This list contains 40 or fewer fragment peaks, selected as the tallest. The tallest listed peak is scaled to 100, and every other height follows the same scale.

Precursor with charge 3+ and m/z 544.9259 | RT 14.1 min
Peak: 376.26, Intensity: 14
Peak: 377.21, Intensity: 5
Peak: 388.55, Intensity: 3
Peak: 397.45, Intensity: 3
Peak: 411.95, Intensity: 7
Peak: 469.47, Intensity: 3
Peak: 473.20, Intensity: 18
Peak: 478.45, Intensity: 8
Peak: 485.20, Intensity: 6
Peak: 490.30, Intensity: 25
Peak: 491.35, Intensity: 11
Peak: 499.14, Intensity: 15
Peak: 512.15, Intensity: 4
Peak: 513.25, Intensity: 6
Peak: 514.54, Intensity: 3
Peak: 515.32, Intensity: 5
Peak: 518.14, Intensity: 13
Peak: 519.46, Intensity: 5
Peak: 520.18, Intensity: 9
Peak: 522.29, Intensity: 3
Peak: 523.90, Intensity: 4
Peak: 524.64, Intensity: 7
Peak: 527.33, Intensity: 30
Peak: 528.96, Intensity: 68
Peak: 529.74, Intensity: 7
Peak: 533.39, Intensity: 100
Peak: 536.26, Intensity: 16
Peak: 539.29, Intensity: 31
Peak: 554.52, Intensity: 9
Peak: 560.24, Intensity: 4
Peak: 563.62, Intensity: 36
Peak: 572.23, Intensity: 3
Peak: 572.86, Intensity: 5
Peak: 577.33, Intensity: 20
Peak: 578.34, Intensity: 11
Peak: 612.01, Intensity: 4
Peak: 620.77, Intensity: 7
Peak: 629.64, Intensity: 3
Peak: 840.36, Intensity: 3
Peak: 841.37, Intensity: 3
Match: (tmt)-M(ox)NDSM(ox)DTSNK(tmt) [secure, 99%]
Modifications: a TMT 6/10/11-plex tag on the N-terminus, oxidation on M1, oxidation on M5 and a TMT 6/10/11-plex tag on K10
Monoisotopic mass: 1631.7537 Da
Precursor mass error: +1.3 ppm
Intensity explained: 38%
Cleavages seen: 4 of 9
Source protein: Retinoblastoma-associated protein (RB1, P06400)
Protein positions: 916-925
Measured neutral mass: 1631.756 Da
Order not shown by the fragments: M1-M5, D6-T7
Matched peaks: 376.26 -> y_1, 397.45 -> y_5(2+), 473.20 -> b_2-H2O, 490.30 -> y_2, 491.35 -> y_2 iso1, 520.18 -> b_7-H2O(2+) or b_7-NH3(2+), 528.96 -> b_7(2+), 539.29 -> precursor-H2O(3+), 577.33 -> y_3, 840.36 -> b_5

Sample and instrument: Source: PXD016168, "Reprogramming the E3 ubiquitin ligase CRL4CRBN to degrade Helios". Origin (species): Homo sapiens. Recorded for this sample: run type: fraction series; strain: Jurkat; material: cells; health: T-cell acute lymphoblastic leukemia cell line; time: 4 hours; tmt channels: vehicle (DMSO) x3, ALV1 1 µM, ALV2 1 µM; fraction: 3. The protease here was trypsin. The measurements used Orbitrap Fusion Lumos as the mass spectrometer and CID for fragmentation. Fragment masses are of low resolution, good to about 0.5 m/z.